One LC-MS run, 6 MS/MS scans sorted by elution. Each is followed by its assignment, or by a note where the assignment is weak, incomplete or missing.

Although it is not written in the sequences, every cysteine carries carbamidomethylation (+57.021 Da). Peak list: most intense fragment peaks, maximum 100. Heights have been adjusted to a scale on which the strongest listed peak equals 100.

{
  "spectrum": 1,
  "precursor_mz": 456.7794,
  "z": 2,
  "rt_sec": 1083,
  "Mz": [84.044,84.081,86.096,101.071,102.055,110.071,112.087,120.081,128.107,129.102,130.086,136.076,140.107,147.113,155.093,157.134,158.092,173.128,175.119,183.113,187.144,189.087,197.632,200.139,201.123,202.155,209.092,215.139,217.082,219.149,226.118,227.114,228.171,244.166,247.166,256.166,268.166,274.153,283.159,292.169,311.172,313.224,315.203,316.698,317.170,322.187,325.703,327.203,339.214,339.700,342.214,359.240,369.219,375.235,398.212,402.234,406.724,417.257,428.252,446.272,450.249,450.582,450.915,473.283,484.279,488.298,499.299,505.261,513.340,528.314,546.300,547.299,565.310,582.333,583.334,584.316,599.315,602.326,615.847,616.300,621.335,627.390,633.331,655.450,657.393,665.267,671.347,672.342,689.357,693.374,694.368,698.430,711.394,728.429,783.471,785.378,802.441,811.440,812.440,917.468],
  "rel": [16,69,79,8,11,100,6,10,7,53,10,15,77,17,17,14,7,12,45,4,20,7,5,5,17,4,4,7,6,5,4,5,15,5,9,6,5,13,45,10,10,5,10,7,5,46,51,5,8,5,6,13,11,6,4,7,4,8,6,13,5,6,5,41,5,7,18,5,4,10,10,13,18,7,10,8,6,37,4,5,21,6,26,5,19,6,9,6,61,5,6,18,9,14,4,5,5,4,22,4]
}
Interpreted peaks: 147.113 y1+ +K, 315.203 y3+ +PA, 402.234 y4+ +S, 657.393 y6+ +AK[Propionyl], 728.429 y7+ +A, 256.166 b2+ +K[Propionyl]A, 327.203 b3+ +A, 129.102 y1-H2O+, 130.086 y1-NH3+, 200.139 y2-H2O+, 201.123 y2-NH3+, 157.134 a1+, 228.171 a2+, 84.081 immonium K-NH3
Shortlist:
1. K[Propionyl]AAK[Propionyl]SPAK [0.40]
2. none of these [0.60]

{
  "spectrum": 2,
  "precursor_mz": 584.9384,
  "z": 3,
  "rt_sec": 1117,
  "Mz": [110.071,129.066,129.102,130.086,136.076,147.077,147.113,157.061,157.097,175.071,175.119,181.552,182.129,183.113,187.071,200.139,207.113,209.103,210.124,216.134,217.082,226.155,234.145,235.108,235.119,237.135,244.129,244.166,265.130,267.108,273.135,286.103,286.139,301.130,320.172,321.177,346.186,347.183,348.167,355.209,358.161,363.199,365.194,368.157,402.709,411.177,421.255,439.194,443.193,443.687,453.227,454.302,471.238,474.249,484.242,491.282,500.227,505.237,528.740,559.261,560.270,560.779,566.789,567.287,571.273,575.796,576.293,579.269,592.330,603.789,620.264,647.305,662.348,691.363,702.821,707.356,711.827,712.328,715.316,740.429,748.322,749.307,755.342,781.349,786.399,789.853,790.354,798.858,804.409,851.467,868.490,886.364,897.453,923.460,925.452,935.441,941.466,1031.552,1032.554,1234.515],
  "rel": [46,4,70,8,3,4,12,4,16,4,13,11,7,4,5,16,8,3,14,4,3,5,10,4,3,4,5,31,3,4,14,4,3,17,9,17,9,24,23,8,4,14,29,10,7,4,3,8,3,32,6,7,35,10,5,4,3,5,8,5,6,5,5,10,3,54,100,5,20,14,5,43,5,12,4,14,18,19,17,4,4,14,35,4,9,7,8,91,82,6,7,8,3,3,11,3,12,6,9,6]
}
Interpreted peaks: 175.119 y1+ +R, 363.199 y3+ +ST, 662.348 y5+ +K[Propionyl]D, 474.249 y7++ +RE, 560.270 y9++ +GD, 603.789 y10++ +S, 647.305 y11++ +S, 711.827 y12++ +E, 755.342 y13++ +S, 798.858 y14++ +S, 157.097 b2+ +GV, 244.129 b3+ +S, 789.853 b15++, 702.821 y12-H2O++, 129.102 a2+, 216.134 a3+, 712.328 y12++ iso1, 790.354 b15++ iso1
Shortlist:
1. GVSSESSGDREK[Propionyl]DSTR [0.85]
2. none of these [0.15]
Chemical formula: C67H113N23O32

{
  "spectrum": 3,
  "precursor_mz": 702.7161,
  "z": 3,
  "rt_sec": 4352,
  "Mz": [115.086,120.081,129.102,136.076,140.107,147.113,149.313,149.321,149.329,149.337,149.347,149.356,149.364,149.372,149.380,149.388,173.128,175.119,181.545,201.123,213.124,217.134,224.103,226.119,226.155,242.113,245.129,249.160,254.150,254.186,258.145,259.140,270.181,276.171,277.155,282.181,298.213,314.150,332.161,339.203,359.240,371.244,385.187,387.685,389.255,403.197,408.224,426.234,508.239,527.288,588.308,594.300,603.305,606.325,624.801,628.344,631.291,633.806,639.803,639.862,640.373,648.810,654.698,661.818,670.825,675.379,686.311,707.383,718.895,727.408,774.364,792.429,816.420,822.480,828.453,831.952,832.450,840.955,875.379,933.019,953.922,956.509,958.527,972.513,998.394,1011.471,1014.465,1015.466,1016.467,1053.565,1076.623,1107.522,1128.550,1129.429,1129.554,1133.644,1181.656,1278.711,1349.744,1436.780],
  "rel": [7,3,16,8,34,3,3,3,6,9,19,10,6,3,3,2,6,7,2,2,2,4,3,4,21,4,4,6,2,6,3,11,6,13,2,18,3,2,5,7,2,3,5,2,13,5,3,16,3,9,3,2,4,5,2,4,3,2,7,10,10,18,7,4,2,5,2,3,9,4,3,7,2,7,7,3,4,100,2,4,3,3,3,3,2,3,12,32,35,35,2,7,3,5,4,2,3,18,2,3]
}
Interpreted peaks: 175.119 y1+ +R, 359.240 y2+ +K[Propionyl], 640.373 y5+ +PSP, 727.408 y6+ +S, 828.453 y7+ +T, 956.509 y8+ +Q, 1181.656 y10+ +KP, 1278.711 y11+ +P, 639.862 y11++, 1349.744 y12+ +A, 675.379 y12++, 1436.780 y13+ +S, 718.895 y13++, 792.429 y14++ +F, 840.955 y15++ +P, 933.019 y16++ +K[Propionyl], 654.698 y17+++ +P, 242.113 b3+ +SGP, 426.234 b4+ +K[Propionyl], 1053.565 b10+, 527.288 b10++, 831.952 y15-H2O++, 832.450 y15-NH3++, 224.103 b3-H2O+, 408.224 b4-H2O+, 314.150 internal PFS-H2O, 332.161 internal PFS, 339.203 internal GPK[Propionyl], 403.197 internal PFSA, 628.344 internal PFSAPK, 120.081 immonium F
Shortlist:
1. SGPK[Propionyl]PFSAPKPQTSPSPK[Propionyl]R [0.90]
Chemical formula: C95H152N26O28

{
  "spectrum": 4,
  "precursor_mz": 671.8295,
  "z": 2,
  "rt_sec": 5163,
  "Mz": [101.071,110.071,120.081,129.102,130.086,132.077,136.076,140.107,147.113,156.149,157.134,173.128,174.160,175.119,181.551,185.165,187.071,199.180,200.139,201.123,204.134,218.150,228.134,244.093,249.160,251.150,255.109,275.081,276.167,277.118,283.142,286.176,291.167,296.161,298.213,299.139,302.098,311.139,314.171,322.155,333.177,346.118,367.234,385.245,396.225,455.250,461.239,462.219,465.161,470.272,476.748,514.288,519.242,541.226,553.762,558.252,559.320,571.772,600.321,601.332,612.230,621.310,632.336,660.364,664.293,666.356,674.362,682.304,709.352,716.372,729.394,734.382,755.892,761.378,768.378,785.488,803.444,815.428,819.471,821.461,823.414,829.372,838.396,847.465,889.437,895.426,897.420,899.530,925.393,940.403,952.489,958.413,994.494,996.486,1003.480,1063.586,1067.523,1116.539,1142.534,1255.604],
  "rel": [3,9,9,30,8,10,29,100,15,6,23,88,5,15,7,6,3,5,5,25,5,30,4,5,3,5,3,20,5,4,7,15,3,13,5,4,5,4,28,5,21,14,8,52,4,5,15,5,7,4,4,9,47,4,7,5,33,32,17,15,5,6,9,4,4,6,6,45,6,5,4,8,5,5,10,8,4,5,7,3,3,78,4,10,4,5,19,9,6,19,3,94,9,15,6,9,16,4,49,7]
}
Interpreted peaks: 147.113 y1+ +K, 218.150 y2+ +A, 333.177 y3+ +D, 462.219 y4+ +E, 519.242 y5+ +G, 682.304 y6+ +Y, 829.372 y7+ +F, 958.413 y8+ +E, 1142.534 y9+ +K[Propionyl], 571.772 y9++, 201.123 b2+ +SL, 385.245 b3+ +K[Propionyl], 514.288 b4+ +E, 129.102 y1-H2O+, 130.086 y1-NH3+, 200.139 y2-H2O+, 664.293 y6-H2O+, 940.403 y8-H2O+, 367.234 b3-H2O+, 173.128 a2+, 187.071 internal GE, 277.118 internal EF, 283.142 internal FY-CO, 286.176 internal K[Propionyl]E-CO, 296.161 internal K[Propionyl]E-H2O, 298.213 internal LK[Propionyl], 302.098 internal GED, 311.139 internal FY, 314.171 internal K[Propionyl]E, 461.239 internal K[Propionyl]EF, 465.161 internal YGED, 120.081 immonium F, 136.076 immonium Y
Shortlist:
1. SLK[Propionyl]EFYGEDAK [0.90]
Chemical formula: C61H91N13O21

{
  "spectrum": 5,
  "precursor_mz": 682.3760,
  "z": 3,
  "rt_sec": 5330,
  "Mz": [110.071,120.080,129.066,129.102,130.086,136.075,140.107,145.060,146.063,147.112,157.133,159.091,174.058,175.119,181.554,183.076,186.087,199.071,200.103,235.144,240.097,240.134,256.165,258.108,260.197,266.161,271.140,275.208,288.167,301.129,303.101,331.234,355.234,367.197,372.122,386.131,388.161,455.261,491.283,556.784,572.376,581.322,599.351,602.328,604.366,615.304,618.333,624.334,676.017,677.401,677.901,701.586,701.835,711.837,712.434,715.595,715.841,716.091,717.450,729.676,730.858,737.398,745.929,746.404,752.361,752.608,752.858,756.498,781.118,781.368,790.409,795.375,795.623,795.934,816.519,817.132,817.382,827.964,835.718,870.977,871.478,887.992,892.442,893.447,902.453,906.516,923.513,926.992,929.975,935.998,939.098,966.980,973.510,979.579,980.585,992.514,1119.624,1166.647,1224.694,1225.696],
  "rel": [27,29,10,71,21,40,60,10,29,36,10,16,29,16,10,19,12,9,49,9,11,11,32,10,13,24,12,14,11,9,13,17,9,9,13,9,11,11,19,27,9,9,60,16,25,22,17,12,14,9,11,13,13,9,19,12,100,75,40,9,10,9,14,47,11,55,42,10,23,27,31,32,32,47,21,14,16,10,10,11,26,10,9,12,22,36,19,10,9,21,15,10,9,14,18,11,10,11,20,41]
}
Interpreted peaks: 147.112 y1+ +K, 599.351 y7+, 712.434 y8+ +L, 906.516 y10+ +GH, 1119.624 y12+ +NV, 746.404 y16++, 795.934 y17++ +V, 887.992 y18++ +K[Propionyl], 923.513 y19++ +A, 200.103 b2+ +AQ, 271.140 b3+ +A, 455.261 b4+ +K[Propionyl], 129.102 y1-H2O+, 130.086 y1-NH3+, 737.398 y16-H2O++, 183.076 b2-NH3+, 186.087 internal AGG, 355.234 internal AK[Propionyl]V, 110.071 immonium H
Shortlist:
1. AQAK[Propionyl]VGSLDNVGHLPAGGAVK [0.40]
2. none of these [0.60]

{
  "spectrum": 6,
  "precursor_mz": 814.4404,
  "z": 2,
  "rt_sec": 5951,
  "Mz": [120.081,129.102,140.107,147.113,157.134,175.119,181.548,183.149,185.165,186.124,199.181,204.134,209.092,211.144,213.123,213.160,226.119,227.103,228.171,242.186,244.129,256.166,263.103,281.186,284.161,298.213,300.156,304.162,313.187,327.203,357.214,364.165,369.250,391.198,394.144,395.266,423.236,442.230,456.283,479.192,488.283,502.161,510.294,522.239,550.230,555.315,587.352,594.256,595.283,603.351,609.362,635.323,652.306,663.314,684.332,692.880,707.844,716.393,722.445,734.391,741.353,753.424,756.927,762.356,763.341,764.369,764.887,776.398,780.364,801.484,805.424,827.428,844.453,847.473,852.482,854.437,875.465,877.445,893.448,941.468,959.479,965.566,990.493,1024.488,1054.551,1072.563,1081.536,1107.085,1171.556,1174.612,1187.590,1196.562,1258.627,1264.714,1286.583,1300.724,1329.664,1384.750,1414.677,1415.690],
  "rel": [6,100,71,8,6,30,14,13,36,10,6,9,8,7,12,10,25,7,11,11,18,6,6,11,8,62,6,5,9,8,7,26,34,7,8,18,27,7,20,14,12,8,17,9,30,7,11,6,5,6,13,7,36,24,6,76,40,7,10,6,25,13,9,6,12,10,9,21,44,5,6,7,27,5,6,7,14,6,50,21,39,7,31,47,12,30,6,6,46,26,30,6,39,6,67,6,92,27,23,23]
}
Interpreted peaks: 147.113 y1+ +K, 204.134 y2+ +G, 364.165 y3+ +C, 479.192 y4+ +D, 550.230 y5+ +A, 663.314 y6+ +I, 776.398 y7+ +I, 875.465 y8+ +V, 990.493 y9+ +D, 1174.612 y10+ +K[Propionyl], 1384.750 y12+ +PL, 692.880 y12++, 756.927 y13++ +K, 244.129 b2+ +DK, 852.482 b7+, 965.566 b8+ +I, 1264.714 b11+ +IAD, 129.102 y1-H2O+, 186.124 y2-H2O+, 226.119 b2-H2O+, 227.103 b2-NH3+, 313.187 a3+, 298.213 internal IIA, 300.156 internal IAD, 395.266 internal PLK[Propionyl], 510.294 internal PLK[Propionyl]D, 609.362 internal PLK[Propionyl]DV, 722.445 internal PLK[Propionyl]DVI
Shortlist:
1. DKPLK[Propionyl]DVIIADCGK [0.85]
2. none of these [0.15]
Chemical formula: C71H122N18O23S

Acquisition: Species in the dataset: Escherichia coli and Homo sapiens. The study tests whether pre-fixing cells with 4% formaldehyde, optionally followed by Triton X-100 permeabilization, preserves cell structure and improves in situ protein labeling and crosslinking for crosslinking mass spectrometry. These runs are monovalent NHS-ester labeling experiments in A549 lung carcinoma cells, comparing live cells with formaldehyde-fixed and fixed plus permeabilized cells, to measure the percent of the proteome labeled. Experimental condition: strain: A549; material: cells; treatment: no fixation; dose: 1 mM labeling reagent; time: 30 min labeling; medium: Ham's F-12K with 10% FBS. Protein cleavage by trypsin. MS/MS on Orbitrap Eclipse, fragmentation by HCD.